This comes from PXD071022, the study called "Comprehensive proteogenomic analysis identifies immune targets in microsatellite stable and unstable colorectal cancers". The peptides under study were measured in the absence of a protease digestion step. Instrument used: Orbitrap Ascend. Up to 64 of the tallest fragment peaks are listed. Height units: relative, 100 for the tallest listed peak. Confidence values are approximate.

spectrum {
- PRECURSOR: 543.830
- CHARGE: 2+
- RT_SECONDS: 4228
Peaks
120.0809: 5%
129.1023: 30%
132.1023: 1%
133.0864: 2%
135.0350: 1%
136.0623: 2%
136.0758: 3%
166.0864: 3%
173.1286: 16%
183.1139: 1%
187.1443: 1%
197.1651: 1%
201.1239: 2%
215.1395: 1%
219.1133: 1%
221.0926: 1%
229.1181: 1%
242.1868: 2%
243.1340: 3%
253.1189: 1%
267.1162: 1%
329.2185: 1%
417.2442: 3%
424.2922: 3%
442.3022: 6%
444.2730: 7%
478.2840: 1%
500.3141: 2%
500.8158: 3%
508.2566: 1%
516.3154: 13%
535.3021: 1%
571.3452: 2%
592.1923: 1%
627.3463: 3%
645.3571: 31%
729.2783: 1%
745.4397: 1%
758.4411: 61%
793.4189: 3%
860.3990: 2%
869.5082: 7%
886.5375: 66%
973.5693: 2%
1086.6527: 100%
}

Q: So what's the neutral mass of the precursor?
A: It comes to 1085.645 Da, via (m/z − 1.00728) × 2.

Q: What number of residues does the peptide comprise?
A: The peptide has 9 residues.

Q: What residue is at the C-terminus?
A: It is leucine or isoleucine (L/I).

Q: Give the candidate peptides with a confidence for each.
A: SLKLEVREL
Est. probability: 99%

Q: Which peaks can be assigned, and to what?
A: prec+ at 1086.65 | y_7+ at 886.54 | y_6+ at 758.44 | y_5+ at 645.36 | a_2+ at 173.13 | y_4+ at 516.32 | y_7-NH3+ at 869.51 | b_4+ at 442.30 | y_2-H2O+ at 243.13 | y_3+ at 417.24 | y_5-H2O+ at 627.35 | b_4-H2O+ at 424.29 | b_5+ at 571.35 | b_2+ at 201.12 | LK internal at 242.19 | y_8++ at 500.31 | b_8++ at 478.28 | b_3+ at 329.22 | EV internal at 229.12 | y_1+ at 132.10 | b_2-H2O+ at 183.11

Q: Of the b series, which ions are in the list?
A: b2, b3, b4, b5 and b8.

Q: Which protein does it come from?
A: Sialoadhesin (SIGLEC1, Q9BZZ2), residues 858 to 866.

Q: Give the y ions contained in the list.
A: y1, y3, y4, y5, y6, y7 and y8.